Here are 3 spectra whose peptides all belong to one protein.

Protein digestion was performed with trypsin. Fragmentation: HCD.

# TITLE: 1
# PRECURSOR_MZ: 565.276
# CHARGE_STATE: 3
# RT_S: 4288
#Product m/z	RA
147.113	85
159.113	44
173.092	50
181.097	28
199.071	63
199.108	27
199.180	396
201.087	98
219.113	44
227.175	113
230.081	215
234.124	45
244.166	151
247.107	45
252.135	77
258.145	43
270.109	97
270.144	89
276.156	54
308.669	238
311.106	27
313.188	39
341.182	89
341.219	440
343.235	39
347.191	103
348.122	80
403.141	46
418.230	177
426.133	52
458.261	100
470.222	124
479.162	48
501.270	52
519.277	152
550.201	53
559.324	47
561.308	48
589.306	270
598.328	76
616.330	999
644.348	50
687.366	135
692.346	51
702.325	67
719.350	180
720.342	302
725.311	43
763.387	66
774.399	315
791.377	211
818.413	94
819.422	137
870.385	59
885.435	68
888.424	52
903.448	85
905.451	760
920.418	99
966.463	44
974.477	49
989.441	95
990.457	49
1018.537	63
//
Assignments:
147.11 y1 +K
276.16 y2 +E
347.19 y3 +A
418.23 y4 +A
519.28 y5 +T
616.33 y6 +P
308.67 y6++
687.37 y7 +A
774.40 y8 +S
903.45 y9 +E
974.48 y10 +A
343.24 b3 +KIT
458.26 b4 +D
589.31 b5 +M
720.34 b6 +M
791.38 b7 +A
920.42 b8 +E
258.15 y2-H2O
501.27 y5-H2O
885.44 y9-H2O
702.33 b6-H2O
989.44 b9-H2O
561.31 a5
692.35 a6
763.39 a7
173.09 internal TA
181.10 internal PT-H2O
199.11 internal PT
201.09 internal AE
252.14 internal APT-H2O
270.14 internal APT
341.18 internal APTA
348.12 internal TDM
470.22 internal PTAAE
479.16 internal TDMM
Possible peptides:
- KITDMMAESAPTAAEK: high, 99%
Probably co-isolated: YM[Oxidation]DYSLPPK [z=2] - y2 244.17, b2 311.11, y3 341.22, b3 426.13, y7 819.42, y8 966.46

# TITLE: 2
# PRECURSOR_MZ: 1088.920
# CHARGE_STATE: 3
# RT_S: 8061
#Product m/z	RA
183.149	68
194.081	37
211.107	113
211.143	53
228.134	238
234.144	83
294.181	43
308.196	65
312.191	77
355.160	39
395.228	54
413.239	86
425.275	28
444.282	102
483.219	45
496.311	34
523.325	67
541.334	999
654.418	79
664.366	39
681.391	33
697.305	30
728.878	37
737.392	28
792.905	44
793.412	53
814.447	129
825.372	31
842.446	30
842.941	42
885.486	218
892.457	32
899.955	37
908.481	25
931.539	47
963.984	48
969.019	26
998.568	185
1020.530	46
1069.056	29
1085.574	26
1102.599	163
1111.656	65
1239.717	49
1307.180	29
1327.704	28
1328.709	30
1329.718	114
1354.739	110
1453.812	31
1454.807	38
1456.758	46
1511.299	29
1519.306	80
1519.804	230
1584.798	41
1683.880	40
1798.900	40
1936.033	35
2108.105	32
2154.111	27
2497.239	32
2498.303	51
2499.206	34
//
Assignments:
234.14 y2 +SK
444.28 y4 +PI
541.33 y5 +P
654.42 y6 +L
814.45 y7 +C[Carbamidomethyl]
885.49 y8 +A
998.57 y9 +L
1111.66 y10 +L
1239.72 y11 +Q
1354.74 y12 +D
1453.81 y13 +V
1936.03 y17
1307.18 y24++
1519.31 y28++
228.13 b2 +VQ
1329.72 b13
1683.88 b16 +PQE
842.45 b16++
2154.11 b20
523.33 y5-H2O
211.11 b2-NH3
183.15 internal PL-CO
211.14 internal PL
294.18 internal PLT-H2O
308.20 internal LPP
312.19 internal PLT
355.16 internal PQE
395.23 internal PPIS
425.28 internal PLTL
483.22 internal PQEQ
496.31 internal PLTLA
842.94 b16++ 13C
1454.81 y13 13C
1519.80 y28++ 13C
Possible peptides:
- VQPLTLANALHGNPQEQVDQLLAC[Carbamidomethyl]LPPISK: high, 99%

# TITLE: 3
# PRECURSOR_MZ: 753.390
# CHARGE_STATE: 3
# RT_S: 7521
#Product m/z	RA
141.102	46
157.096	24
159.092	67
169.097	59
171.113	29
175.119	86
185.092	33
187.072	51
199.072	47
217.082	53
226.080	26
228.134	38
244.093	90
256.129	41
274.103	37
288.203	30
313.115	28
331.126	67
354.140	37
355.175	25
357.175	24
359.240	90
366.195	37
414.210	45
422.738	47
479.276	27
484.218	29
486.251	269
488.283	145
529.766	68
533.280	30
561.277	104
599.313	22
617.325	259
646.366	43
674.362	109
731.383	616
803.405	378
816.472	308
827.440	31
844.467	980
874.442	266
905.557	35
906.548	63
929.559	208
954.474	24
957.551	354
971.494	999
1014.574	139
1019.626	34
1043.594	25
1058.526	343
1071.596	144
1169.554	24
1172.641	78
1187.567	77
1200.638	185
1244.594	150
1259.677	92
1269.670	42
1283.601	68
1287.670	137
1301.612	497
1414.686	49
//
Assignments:
175.12 y1 +R
288.20 y2 +L
359.24 y3 +A
488.28 y4 +E
617.33 y5 +E
803.41 y6 +W
874.44 y7 +A
971.49 y8 +P
486.25 y8++
1058.53 y9 +S
529.77 y9++
1187.57 y10 +E
1244.59 y11 +G
1301.61 y12 +G
1414.69 y13 +I
414.21 b3 +REQ
561.28 b4 +F
674.36 b5 +L
731.38 b6 +G
366.20 b6++
844.47 b7 +L
422.74 b7++
957.55 b8 +I
479.28 b8++
1014.57 b9 +G
1071.60 b10 +G
1200.64 b11 +E
1287.67 b12 +S
599.31 y5-H2O
954.47 y8-NH3
1169.55 y10-H2O
1283.60 y12-H2O
827.44 b7-NH3
1269.67 b12-H2O
533.28 a4
646.37 a5
816.47 a7
929.56 a8
1043.59 a10
1172.64 a11
1259.68 a12
141.10 internal PA-CO
157.10 internal SP-CO
169.10 internal PA
171.11 internal LG
185.09 internal SP
187.07 internal GE
199.07 internal ES-H2O
217.08 internal ES
226.08 internal GGE-H2O
228.13 internal IGG
244.09 internal GGE
256.13 internal SPA
274.10 internal GES
331.13 internal GGES
355.18 internal PAW
357.18 internal IGGE
484.22 internal PAWE
159.09 imm W
Possible peptides:
- REQFLGLIGGESPAWEEALR: high, 99%

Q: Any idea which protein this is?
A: Flagellar motor switch protein FliG C-terminal domain-containing protein (B9G79_14110, A0A1Z3NB04, Bdellovibrio bacteriovorus).

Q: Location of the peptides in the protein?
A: REQFLGLIGGESPAWEEALR (28-47), VQPLTLANALHGNPQEQVDQLLACLPPISK (71-100), KITDMMAESAPTAAEK (102-117).

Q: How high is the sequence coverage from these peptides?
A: Together they cover 66 out of 227 residues (29%).